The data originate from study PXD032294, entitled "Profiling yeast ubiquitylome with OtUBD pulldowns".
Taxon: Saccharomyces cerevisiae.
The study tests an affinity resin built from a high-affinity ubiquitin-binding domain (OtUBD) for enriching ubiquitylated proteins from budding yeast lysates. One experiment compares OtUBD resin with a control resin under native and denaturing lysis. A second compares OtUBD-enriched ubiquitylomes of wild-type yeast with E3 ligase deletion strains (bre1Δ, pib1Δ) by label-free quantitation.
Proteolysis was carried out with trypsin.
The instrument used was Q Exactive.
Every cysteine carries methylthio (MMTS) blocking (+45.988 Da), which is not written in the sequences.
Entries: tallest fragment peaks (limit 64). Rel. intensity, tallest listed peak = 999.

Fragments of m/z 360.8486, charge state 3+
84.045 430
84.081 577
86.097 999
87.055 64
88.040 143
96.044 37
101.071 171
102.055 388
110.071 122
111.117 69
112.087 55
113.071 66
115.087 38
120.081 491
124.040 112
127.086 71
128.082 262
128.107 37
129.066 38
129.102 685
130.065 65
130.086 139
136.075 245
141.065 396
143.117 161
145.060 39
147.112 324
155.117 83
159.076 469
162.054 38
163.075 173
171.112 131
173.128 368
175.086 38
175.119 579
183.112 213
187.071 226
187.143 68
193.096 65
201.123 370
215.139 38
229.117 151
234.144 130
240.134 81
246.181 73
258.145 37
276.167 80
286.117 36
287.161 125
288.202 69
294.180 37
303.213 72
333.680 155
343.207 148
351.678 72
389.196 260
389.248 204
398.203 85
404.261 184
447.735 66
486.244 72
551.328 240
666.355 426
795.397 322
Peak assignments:
175.119	y_1
84.081	K-NH3 immonium
120.081	F immonium
159.076	a_2
84.045	E-H2O immonium
666.355	y_5
102.055	E immonium
795.397	y_6
389.196	y_6-H2O²⁺
551.328	y_4
187.071	b_2
404.261	y_3
333.680	y_5²⁺
88.040	D immonium
398.203	y_6²⁺
276.167	y_4²⁺
303.213	y_2
447.735	y_7²⁺
112.087	R-NH3 immonium
258.145	a_3
Ranking:
  GEVEDFTKR: firm
Precursor mass error: -0.7 ppm
Intensity explained: 43%
Cleavages seen: 7 of 8
Organism: Saccharomyces cerevisiae